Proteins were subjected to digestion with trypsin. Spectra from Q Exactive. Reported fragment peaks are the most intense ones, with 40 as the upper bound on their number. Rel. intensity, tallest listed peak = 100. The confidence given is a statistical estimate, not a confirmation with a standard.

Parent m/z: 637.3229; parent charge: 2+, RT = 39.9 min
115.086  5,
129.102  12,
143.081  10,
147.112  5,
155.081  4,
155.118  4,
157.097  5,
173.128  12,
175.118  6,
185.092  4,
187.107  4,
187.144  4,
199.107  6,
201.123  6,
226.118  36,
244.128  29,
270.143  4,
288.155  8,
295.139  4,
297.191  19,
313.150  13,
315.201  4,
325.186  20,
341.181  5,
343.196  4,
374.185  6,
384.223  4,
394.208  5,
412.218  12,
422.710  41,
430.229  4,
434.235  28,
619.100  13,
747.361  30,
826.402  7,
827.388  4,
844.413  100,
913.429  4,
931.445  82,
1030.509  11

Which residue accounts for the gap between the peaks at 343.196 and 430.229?
The gap comes to 87.033. The residue that fits is serine (S), residue mass 87.032.

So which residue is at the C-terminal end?
Arginine, R.

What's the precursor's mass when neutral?
That works out to 1272.631 Da: (m/z − 1.00728) × 2.

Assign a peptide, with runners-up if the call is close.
{"AATVSPPTDGTTR": 0.99}

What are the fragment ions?
175.118 y1, 434.235 y4, 747.361 y7, 374.185 y7^2, 844.413 y8, 422.710 y8^2, 931.445 y9, 1030.509 y10, 143.081 b2, 244.128 b3, 343.196 b4, 430.229 b5, 826.402 y8-18, 827.388 y8-17, 913.429 y9-18, 226.118 b3-18, 325.186 b4-18, 412.218 b5-18, 115.086 a2, 315.201 a4, 157.097 internal SP-28, 173.128 internal TV-28, 185.092 internal SP, 187.107 internal VS, 199.107 internal PT, 201.123 internal TV, 270.143 internal TVS-18, 288.155 internal TVS

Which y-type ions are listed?
y1, y4, y7, y8, y9 and y10.

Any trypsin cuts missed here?
No missed cleavages.

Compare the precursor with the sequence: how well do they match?
Theoretical m/z = 637.3228, thus error = +0.2 ppm.